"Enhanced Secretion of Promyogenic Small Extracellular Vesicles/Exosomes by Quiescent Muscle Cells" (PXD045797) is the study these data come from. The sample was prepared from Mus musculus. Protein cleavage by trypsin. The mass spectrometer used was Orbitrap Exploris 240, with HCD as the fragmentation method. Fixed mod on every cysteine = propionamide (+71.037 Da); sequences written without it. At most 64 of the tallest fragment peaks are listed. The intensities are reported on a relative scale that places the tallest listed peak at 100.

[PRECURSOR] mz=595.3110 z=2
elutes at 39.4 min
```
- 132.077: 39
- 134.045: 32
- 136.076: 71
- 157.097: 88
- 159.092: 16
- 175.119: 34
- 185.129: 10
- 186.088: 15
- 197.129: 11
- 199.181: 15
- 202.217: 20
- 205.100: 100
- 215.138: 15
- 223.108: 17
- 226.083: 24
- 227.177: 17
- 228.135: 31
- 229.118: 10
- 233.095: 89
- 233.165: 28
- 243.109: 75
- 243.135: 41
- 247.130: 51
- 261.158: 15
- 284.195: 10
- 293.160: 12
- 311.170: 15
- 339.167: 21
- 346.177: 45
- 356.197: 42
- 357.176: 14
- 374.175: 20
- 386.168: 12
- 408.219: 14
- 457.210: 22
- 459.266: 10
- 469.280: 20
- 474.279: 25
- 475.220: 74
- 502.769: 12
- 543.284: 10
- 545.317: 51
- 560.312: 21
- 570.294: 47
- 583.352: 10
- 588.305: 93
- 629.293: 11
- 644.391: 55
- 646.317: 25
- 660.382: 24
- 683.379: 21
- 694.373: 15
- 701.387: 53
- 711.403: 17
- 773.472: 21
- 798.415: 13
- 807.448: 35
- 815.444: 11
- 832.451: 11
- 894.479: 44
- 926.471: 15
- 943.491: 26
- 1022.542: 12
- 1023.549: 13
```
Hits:
1) TMLELLNQLD - 50%
2) TMLELINQLD - 50%
The I/L forms fit the peaks equally well.
Annotated peaks (top candidate): 134.05 y1+, 205.10 a2+, 229.12 y2-H2O+, 233.10 b2+, 247.13 y2+, 346.18 b3+, 357.18 y3-H2O+, 374.18 int MLE, 457.21 b4-H2O+, 475.22 b4+, 560.31 a5+, 570.29 b5-H2O+, 588.31 b5+, 683.38 b6-H2O+, 701.39 b6+, 798.42 b7-NH3+, 815.44 b7+, 926.47 b8-NH3+, 943.49 b8+